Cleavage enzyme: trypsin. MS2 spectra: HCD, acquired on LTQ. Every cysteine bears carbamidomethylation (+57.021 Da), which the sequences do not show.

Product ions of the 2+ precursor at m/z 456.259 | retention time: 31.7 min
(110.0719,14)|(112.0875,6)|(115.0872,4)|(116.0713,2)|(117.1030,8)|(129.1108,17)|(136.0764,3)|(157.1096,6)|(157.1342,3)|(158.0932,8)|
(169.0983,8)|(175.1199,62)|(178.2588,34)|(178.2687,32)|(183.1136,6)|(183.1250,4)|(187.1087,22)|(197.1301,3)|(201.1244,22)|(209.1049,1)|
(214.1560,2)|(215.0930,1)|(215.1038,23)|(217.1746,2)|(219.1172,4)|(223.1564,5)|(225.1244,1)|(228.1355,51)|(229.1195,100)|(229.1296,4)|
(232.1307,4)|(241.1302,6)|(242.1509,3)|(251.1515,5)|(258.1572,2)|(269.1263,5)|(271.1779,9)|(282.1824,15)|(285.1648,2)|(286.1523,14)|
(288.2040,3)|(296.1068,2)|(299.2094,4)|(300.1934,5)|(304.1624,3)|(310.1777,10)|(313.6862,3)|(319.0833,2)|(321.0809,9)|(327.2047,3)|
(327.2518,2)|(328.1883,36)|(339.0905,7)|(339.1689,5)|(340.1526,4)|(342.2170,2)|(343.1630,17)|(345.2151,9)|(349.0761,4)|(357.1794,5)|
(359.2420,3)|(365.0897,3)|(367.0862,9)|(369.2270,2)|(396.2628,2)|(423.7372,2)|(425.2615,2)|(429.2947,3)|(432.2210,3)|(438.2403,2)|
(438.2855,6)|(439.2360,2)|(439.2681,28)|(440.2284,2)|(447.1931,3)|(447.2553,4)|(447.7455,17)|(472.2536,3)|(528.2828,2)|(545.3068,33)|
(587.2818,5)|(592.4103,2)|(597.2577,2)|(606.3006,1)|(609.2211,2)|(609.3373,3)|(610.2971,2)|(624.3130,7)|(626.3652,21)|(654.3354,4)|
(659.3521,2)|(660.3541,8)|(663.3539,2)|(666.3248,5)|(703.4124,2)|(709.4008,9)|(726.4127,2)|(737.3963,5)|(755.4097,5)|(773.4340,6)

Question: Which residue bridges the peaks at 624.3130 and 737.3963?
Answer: The peaks are 113.0833 apart, matching leucine or isoleucine (L/I) with residue mass 113.0841.

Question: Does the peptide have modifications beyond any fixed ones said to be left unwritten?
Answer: Modifications to report: none.

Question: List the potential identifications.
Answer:
* REPGPSLR - highly likely, 95%

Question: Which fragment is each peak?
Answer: 175.1199 = y1 | 288.2040 = y2 | 626.3652 = y6 | 313.6862 = y6 2+ | 755.4097 = y7 | 286.1523 = b2 | 440.2284 = b4 | 624.3130 = b6 | 737.3963 = b7 | 157.1096 = y1-H2O | 158.0932 = y1-NH3 | 271.1779 = y2-NH3 | 228.1355 = y4-NH3 2+ | 609.3373 = y6-NH3 | 269.1263 = b2-NH3 | 606.3006 = b6-H2O | 258.1572 = a2 | 709.4008 = a7 | 447.2553 = p-H2O 2+ | 447.7455 = p-NH3 2+ | 339.1689 = int(PGPS) | 112.0875 = imm(R-NH3)

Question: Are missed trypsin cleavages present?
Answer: Cleavage was missed after R1, for a total of 1.

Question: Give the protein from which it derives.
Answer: Hypothetical conserved protein (RHE_CH02791, Q2K6H6), residues 645 to 652.

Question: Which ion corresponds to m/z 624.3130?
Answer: Ion b6 is the peak at m/z 624.3130: the first 6 residues (REPGPS), charge 1+.